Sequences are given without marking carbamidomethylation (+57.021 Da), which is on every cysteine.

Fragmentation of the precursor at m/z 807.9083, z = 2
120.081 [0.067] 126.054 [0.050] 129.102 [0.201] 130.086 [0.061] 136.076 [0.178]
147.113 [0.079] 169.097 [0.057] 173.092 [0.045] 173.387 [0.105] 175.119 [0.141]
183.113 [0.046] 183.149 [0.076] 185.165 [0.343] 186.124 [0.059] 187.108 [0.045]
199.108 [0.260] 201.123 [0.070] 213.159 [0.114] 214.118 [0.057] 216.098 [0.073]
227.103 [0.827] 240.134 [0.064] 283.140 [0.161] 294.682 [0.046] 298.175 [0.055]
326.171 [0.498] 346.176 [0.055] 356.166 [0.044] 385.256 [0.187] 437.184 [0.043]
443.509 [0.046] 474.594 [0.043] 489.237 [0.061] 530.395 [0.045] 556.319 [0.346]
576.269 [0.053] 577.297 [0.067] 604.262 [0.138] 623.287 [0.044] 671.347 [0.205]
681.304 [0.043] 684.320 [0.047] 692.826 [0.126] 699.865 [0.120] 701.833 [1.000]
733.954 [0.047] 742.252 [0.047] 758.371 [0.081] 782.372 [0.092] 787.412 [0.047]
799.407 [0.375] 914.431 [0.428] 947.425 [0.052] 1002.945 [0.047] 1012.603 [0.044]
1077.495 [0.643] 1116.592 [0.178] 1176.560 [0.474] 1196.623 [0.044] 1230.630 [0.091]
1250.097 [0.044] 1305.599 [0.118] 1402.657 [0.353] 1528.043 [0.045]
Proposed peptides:
#1 VLPEVYDQDGNPLR [99%]
Elemental formula: C71H111N19O24
Monoisotopic mass: 1613.8049 Da
Error: -1.8 ppm
Explained intensity: 72%
Peptide ends: one end was not made by the enzyme
Residues the ladder does not order: G10-N11, P12-L13
Peak annotations:
120.081 [0.067][unknown] 126.054 [0.050][unknown] 129.102 [0.201][unknown] 130.086 [0.061][unknown] 136.076 [0.178][imm. Y]
147.113 [0.079][unknown] 169.097 [0.057][unknown] 173.092 [0.045][unknown] 173.387 [0.105][unknown] 175.119 [0.141][y1]
183.113 [0.046][unknown] 183.149 [0.076][unknown] 185.165 [0.343][a2] 186.124 [0.059][unknown] 187.108 [0.045][unknown]
199.108 [0.260][int(PE-28)] 201.123 [0.070][unknown] 213.159 [0.114][b2] 214.118 [0.057][unknown] 216.098 [0.073][unknown]
227.103 [0.827][int(PE)] 240.134 [0.064][unknown] 283.140 [0.161][unknown] 294.682 [0.046][unknown] 298.175 [0.055][unknown]
326.171 [0.498][int(PEV)] 346.176 [0.055][unknown] 356.166 [0.044][unknown] 385.256 [0.187][y3] 437.184 [0.043][unknown]
443.509 [0.046][unknown] 474.594 [0.043][unknown] 489.237 [0.061][int(PEVY)] 530.395 [0.045][unknown] 556.319 [0.346][y5]
576.269 [0.053][unknown] 577.297 [0.067][unknown] 604.262 [0.138][int(PEVYD)] 623.287 [0.044][unknown] 671.347 [0.205][y6]
681.304 [0.043][unknown] 684.320 [0.047][unknown] 692.826 [0.126][y12-18^2] 699.865 [0.120][unknown] 701.833 [1.000][y12^2]
733.954 [0.047][unknown] 742.252 [0.047][unknown] 758.371 [0.081][y13^2] 782.372 [0.092][y7-17] 787.412 [0.047][unknown]
799.407 [0.375][y7] 914.431 [0.428][y8] 947.425 [0.052][unknown] 1002.945 [0.047][unknown] 1012.603 [0.044][unknown]
1077.495 [0.643][y9] 1116.592 [0.178][unknown] 1176.560 [0.474][y10] 1196.623 [0.044][unknown] 1230.630 [0.091][unknown]
1250.097 [0.044][unknown] 1305.599 [0.118][y11] 1402.657 [0.353][y12] 1528.043 [0.045][unknown]

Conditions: Experimental condition: organism: human gut microbiota; material: fecal microbes (stool). Protein digestion was performed with trypsin. The measurements used Orbitrap Fusion as the mass spectrometer and HCD for fragmentation.